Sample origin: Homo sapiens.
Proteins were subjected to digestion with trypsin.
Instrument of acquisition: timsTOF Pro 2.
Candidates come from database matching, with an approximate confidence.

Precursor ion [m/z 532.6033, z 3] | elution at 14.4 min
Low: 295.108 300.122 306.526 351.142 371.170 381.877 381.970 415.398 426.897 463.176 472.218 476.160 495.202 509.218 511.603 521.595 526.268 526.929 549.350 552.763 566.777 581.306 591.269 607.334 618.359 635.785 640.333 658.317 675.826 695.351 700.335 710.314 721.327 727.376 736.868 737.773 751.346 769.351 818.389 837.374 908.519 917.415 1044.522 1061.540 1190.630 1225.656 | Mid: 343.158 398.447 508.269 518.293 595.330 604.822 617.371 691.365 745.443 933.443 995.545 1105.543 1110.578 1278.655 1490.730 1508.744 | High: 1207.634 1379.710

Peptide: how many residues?
Residue count: 14.

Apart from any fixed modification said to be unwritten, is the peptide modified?
No, none to report.

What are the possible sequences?
SETAPDSYKVQDKK (prob. 0.99)

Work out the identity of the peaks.
518.29,y4
617.37,y5
745.44,y6
908.52,y7
995.55,y8
1110.58,y9
1207.63,y10
1278.66,y11
1379.71,y12
1508.74,y13
1490.73,y13-H2O
300.12,b3-H2O
526.93,prec-NH3+++
343.16,internal VQD

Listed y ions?
y4, y5, y6, y7, y8, y9, y10, y11, y12 and y13.

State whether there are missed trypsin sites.
No cut occurred after K9 and K13, so the count is 2.